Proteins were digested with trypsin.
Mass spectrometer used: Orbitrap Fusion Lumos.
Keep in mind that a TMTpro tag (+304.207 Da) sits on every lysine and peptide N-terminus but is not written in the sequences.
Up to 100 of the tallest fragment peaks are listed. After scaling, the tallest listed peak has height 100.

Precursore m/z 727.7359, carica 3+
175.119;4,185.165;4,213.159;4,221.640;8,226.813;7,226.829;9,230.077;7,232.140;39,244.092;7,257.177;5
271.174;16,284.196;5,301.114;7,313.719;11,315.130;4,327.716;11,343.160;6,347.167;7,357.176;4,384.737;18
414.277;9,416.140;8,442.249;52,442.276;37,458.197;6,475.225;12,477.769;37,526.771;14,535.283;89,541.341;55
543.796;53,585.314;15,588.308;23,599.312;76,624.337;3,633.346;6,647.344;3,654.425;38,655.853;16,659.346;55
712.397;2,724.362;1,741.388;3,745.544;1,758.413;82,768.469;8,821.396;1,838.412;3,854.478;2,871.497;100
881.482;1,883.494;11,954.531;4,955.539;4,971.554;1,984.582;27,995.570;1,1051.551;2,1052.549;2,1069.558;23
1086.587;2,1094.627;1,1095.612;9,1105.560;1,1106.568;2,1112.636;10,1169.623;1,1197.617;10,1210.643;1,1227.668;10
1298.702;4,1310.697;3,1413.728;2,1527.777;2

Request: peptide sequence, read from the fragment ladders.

The precursor, m/z 727.7359 with charge state 3+, has neutral mass 2180.186 Da.

Stepping through the y ions from the C-terminus, beginning from water plus a proton (19.018):
y1 175.119: +156.101 = R
y2 232.140: +57.021 = G
y3 347.167: +115.027 = D
y4 475.225: +128.058 = Q
y5 588.308: +113.083 = L/I
y6 659.346: +71.038 = A
y7 758.413: +99.067 = V
y8 871.497: +113.084 = L/I
y9 984.582: +113.085 = L/I
y10 1112.636: +128.054 = Q
y11 1227.668: +115.032 = D
y12 1298.702: +71.034 = A
y13 1413.728: +115.026 = D
y14 1527.777: +114.049 = N
From the last y ion to the intact peptide (MH+): 653.42 = an unassigned stretch

The b series is read from the N-terminus and starts from a proton (1.007):
b1 442.276: +441.269 = H with the terminal +304.21
b2 541.341: +99.065 = V
b3 654.425: +113.084 = L/I
b4 768.469: +114.044 = N
b5 883.494: +115.025 = D
b6 954.531: +71.037 = A
b7 1069.558: +115.027 = D
b8 1197.617: +128.059 = Q
b9 1310.697: +113.080 = L/I

We match the spectrum to HVINDADQIIVALQDGR, calculated mass 2180.187 Da. These steps cannot tell L from I.

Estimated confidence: high, 99%
Assignments:
175.119 y1 +R
232.140 y2 +G
347.167 y3 +D
475.225 y4 +Q
588.308 y5 +L
659.346 y6 +A
758.413 y7 +V
871.497 y8 +I
984.582 y9 +I
1112.636 y10 +Q
1227.668 y11 +D
1298.702 y12 +A
1413.728 y13 +D
1527.777 y14 +N
442.276 b1 +H
221.640 b1++
541.341 b2 +V
271.174 b2++
654.425 b3 +I
327.716 b3++
768.469 b4 +N
384.737 b4++
883.494 b5 +D
442.249 b5++
954.531 b6 +A
477.769 b6++
1069.558 b7 +D
535.283 b7++
1197.617 b8 +Q
599.312 b8++
1310.697 b9 +I
655.853 b9++
712.397 b10++ +I
458.197 y4-NH3
741.388 y7-NH3
854.478 y8-NH3
1094.627 y10-H2O
1095.612 y10-NH3
1210.643 y11-NH3
1051.551 b7-H2O
526.771 b7-NH3++
647.344 b9-NH3++
414.277 a1
1169.623 a8
185.165 int VI-CO
213.159 int VI
230.077 int ND
244.092 int DQ
284.196 int IVA
301.114 int NDA
315.130 int ADQ
343.160 int IND
357.176 int DQI
416.140 int NDAD
955.539 b6 13C
1052.549 b7-H2O 13C